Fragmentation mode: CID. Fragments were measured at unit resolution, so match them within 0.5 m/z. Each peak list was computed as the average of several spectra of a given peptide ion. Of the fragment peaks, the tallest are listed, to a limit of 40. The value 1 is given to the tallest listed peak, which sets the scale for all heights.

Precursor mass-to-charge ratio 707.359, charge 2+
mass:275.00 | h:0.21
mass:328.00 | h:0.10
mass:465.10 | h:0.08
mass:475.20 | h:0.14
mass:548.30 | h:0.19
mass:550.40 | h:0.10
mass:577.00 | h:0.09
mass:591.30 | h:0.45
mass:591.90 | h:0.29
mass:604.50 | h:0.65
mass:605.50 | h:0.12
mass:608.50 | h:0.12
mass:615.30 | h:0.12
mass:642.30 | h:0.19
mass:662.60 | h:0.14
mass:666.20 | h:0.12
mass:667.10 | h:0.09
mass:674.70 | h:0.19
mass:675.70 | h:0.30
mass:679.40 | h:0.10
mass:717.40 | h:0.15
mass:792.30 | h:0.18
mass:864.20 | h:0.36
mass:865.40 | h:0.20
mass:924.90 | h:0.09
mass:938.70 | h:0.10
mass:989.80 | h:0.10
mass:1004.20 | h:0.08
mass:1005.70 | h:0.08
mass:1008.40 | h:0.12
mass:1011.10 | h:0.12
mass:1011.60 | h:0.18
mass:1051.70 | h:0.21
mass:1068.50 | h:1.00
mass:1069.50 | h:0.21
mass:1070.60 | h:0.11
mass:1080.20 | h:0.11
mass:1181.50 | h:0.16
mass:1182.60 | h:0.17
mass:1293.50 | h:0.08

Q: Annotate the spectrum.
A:
y3	275.00
b3-H2O	328.00
y5	475.20
b5	550.40
y11++	591.30
y6	604.50
y6 isotope	605.50
y7	717.40
b7-H2O	792.30
y8	864.20
b9-H2O	1008.40
y9	1011.60
y10	1068.50
y10 isotope	1069.50
y11	1181.50

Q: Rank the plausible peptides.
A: MTIGM(+15.99)FIESLAGK [99%]

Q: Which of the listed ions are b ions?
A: b5.

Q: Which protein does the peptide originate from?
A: Probable DNA-directed RNA polymerase I subunit RPA2 (rpa2, Q9P7X8), residues 943 to 955.

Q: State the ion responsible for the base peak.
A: You are looking at y10 at m/z 1068.50, which corresponds to the last 10 residues (GMFIESLAGK), charge 1+.